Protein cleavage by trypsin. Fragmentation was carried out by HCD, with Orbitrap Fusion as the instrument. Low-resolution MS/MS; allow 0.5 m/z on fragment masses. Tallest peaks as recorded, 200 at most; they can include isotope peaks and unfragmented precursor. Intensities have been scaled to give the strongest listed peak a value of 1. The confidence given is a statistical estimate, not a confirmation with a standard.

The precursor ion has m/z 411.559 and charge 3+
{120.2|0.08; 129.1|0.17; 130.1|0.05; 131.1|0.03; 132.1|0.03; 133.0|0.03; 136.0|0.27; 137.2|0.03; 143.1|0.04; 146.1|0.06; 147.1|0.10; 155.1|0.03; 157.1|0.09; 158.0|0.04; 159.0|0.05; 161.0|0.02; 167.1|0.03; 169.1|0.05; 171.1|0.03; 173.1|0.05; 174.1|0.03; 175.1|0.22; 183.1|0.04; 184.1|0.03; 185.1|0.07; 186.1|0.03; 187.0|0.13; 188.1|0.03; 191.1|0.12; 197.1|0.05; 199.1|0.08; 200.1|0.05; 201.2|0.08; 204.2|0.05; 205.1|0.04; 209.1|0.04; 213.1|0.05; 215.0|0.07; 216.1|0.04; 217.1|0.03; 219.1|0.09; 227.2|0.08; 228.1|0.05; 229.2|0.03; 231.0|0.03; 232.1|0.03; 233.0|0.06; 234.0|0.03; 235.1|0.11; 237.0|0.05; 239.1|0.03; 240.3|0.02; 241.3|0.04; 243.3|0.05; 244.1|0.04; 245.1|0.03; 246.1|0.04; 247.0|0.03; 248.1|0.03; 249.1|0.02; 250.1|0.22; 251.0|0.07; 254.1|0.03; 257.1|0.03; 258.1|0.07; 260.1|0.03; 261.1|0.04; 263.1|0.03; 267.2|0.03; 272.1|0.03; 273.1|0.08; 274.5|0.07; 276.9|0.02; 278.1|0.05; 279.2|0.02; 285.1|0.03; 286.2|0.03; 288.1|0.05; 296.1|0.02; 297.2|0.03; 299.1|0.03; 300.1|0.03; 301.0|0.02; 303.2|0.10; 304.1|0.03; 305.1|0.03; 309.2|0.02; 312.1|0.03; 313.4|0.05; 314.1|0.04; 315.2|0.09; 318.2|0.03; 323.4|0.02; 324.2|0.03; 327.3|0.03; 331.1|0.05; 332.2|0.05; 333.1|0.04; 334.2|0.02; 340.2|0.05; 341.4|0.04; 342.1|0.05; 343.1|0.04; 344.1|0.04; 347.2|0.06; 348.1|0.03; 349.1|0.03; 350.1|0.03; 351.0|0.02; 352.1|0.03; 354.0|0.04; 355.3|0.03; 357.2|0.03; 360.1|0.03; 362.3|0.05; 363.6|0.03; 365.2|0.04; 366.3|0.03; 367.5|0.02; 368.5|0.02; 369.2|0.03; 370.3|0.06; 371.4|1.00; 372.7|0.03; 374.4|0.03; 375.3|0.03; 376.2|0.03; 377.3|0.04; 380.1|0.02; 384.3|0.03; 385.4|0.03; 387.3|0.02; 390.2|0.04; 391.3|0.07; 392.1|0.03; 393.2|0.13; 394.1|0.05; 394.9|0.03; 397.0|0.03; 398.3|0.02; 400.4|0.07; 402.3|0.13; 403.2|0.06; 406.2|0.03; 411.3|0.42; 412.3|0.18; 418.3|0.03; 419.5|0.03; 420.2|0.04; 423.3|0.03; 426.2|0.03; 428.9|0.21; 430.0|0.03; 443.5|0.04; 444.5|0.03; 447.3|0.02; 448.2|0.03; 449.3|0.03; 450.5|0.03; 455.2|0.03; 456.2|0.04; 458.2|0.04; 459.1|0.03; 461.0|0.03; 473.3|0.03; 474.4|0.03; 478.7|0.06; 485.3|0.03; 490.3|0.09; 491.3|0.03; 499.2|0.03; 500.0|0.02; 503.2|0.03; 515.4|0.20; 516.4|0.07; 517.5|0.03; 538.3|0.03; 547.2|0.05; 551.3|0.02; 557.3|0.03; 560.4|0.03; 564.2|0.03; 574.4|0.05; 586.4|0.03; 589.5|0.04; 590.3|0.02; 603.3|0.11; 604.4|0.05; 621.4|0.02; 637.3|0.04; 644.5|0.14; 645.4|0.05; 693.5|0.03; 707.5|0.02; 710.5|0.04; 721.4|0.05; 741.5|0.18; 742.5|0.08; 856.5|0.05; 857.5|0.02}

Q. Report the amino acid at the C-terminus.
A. R, arginine.

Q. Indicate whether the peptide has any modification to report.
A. No reportable modification.

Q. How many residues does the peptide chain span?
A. Length: 10 residues.

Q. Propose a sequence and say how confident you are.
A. NYVDPEIVKR (high)

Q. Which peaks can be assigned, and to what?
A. 136.0 = Y immonium | 157.1 = y1-H2O | 175.1 = y1 | 250.1 = a2 | 278.1 = b2 | 303.2 = y2 | 371.4 = y6++ | 402.3 = y3 | 428.9 = y7++ | 515.4 = y4 | 516.4 = y4 M+1 | 644.5 = y5 | 645.4 = y5 M+1 | 741.5 = y6 | 742.5 = y6 M+1 | 856.5 = y7 | 857.5 = y7 M+1

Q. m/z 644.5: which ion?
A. m/z 644.5, ion y5, the last 5 residues (EIVKR), charge 1+.

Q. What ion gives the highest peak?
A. Ion: y6++. m/z: 371.4. Corresponds to the last 6 residues (PEIVKR), charge 2+.

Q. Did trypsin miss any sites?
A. Cleavage did not occur after K9; the total is 1.